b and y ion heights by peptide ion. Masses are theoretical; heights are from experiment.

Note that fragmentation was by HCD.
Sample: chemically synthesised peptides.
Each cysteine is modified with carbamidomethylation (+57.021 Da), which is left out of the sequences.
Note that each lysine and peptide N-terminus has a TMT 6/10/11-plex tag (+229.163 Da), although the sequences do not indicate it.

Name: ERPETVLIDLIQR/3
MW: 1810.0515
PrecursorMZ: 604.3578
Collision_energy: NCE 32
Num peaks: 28
175.119 200 y1
258.161 80 b2(2+)
303.178 30 y2
306.687 30 b3(2+)
359.213 20 b1
371.208 140 b4(2+)
416.262 40 y3
421.732 60 b5(2+)
471.266 80 b6(2+)
515.314 20 b2
527.808 180 b7(2+)
529.346 430 y4
584.350 120 b8(2+)
612.367 20 b3
641.864 999 b9(2+)
644.373 190 y5
698.406 300 b10(2+)
726.930 20 y12(2+)
754.948 90 b11(2+)
757.457 130 y6
818.977 60 b12(2+)
870.541 80 y7
941.525 10 b6
969.609 40 y8
1070.657 30 y9
1282.720 10 b9
1296.752 20 y11
1395.804 10 b10

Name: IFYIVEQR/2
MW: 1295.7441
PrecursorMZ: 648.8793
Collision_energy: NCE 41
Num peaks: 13
175.119 609 y1
303.178 909 y2
343.254 539 b1
432.220 70 y3
490.323 649 b2
531.289 100 y4
644.373 90 y5
653.386 999 b3
766.470 500 b4
807.436 140 y6
865.539 160 b5
954.504 290 y7
994.581 70 b6

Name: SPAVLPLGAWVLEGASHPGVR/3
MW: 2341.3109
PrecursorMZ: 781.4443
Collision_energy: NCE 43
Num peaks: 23
175.119 70 y1
274.187 10 y2
317.202 170 b1
331.209 20 y3
390.709 10 y8(2+)
428.262 320 y4
485.292 270 b3
565.320 60 y5
584.361 779 b4
652.353 70 y6
697.445 999 b5
723.390 50 y7
780.411 260 y8
794.497 20 b6
907.581 40 b7
909.454 180 y9
964.603 90 b8
1022.538 220 y10
1035.640 170 b9
1121.606 100 y11
1221.719 10 b10
1307.686 30 y12
1435.744 20 y14

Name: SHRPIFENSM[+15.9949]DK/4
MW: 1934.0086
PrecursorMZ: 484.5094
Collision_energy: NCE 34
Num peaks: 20
246.155 10 y2(2+)
305.685 100 b3(2+)
317.202 10 b1
319.673 60 y3(2+)
323.194 20 b6(3+)
363.189 30 y4(2+)
366.208 60 b7(3+)
376.276 689 y1
404.223 30 b8(3+)
410.753 150 b5(2+)
433.233 30 b9(3+)
454.261 20 b2
484.287 330 b6(2+)
491.303 999 y2
548.809 569 b7(2+)
605.830 809 b8(2+)
610.362 20 b3
638.338 50 y3
649.346 290 b9(2+)
725.370 10 y4